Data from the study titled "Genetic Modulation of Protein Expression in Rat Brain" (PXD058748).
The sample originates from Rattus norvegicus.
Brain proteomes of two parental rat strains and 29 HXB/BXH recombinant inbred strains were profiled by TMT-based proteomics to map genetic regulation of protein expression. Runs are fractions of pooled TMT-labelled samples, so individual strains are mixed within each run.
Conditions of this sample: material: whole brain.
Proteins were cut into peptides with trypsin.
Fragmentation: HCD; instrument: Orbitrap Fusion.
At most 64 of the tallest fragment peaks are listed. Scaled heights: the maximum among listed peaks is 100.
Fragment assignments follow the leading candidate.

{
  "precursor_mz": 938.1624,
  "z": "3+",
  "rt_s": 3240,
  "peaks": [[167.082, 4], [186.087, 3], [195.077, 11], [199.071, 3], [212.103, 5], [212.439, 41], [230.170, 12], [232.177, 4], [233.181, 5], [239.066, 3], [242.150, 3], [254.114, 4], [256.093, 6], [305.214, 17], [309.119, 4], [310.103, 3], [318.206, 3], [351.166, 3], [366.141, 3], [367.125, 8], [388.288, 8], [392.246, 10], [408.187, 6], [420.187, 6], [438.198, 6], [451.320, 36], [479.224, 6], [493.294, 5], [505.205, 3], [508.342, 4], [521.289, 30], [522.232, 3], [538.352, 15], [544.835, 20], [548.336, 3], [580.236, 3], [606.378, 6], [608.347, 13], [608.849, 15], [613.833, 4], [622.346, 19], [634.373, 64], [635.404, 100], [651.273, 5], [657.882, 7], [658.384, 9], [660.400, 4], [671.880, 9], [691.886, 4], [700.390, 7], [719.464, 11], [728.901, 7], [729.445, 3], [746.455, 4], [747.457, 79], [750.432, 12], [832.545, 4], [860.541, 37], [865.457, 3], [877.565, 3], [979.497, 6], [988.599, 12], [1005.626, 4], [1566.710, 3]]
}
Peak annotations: 186.087 is int. GGA, 242.150 is int. IQ, 305.214 is whole tag, 318.206 is y3++, 392.246 is b1, 451.320 is y1, 493.294 is a2, 521.289 is b2, 538.352 is y2, 606.378 is a3, 634.373 is b3, 635.404 is y3, 719.464 is a4, 729.445 is b4-H2O, 747.457 is b4, 750.432 is y4, 832.545 is a5, 860.541 is b5, 865.457 is y5, 979.497 is y6, 988.599 is b6
Leading candidate: (+304.21)-SELLIQM(+15.99)DGVGGALENDDPSK(+304.21) (good)
Mods: a TMTpro tag on the N-terminus, oxidation on M7 and a TMTpro tag on K21
Chemical formula: C107[13C]14H200N26[15N]4O43S
Calculated monoisotopic mass: 2811.4457 Da
Precursor mass error: +7.0 ppm
Backbone bonds with an ion: 12 of 20
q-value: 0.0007
Organism: Rattus norvegicus
Observed mass: 2811.465 Da
Residues whose order the peaks leave open: M7-E15